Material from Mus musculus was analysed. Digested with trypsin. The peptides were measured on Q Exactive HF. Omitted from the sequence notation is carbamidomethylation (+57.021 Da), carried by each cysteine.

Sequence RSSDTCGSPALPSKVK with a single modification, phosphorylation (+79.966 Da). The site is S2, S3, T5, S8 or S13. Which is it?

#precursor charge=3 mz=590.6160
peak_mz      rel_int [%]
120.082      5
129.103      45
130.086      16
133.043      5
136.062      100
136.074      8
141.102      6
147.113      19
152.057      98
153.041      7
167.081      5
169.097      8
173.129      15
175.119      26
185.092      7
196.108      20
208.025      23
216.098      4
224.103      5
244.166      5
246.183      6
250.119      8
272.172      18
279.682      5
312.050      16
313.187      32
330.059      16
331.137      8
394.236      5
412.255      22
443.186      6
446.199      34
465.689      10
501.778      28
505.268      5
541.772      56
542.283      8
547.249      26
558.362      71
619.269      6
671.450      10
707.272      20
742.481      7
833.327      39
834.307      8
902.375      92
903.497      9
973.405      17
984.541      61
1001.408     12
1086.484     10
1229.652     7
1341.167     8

Checked against b5+ at 547.249 and b6+ at 707.272: S8 fits, no fit for T5. Putting the modification on S8 matches b4+ at 446.199, b5+ at 547.249 and b6+ at 707.272; putting it on S3 does not. Judged by y5+ at 558.362, y6+ at 671.450 and y7+ at 742.481, the fit is to S8 and not to S13. The answer is S8, corresponding to RSSDTCGS(+79.97)PALPSKVK.

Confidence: 0.99
Annotation:
129.103 → y1-H2O+
130.086 → y1-NH3+
133.043 → imm. C(cam)
147.113 → y1+
246.183 → y2+
279.682 → y5++
313.187 → int(PSK)
412.255 → int(PSKV)
446.199 → b4+
465.689 → b9-H3PO4++
547.249 → b5+
558.362 → y5+
671.450 → y6+
707.272 → b6+
742.481 → y7+
833.327 → b8-H3PO4+
1001.408 → b10-H3PO4+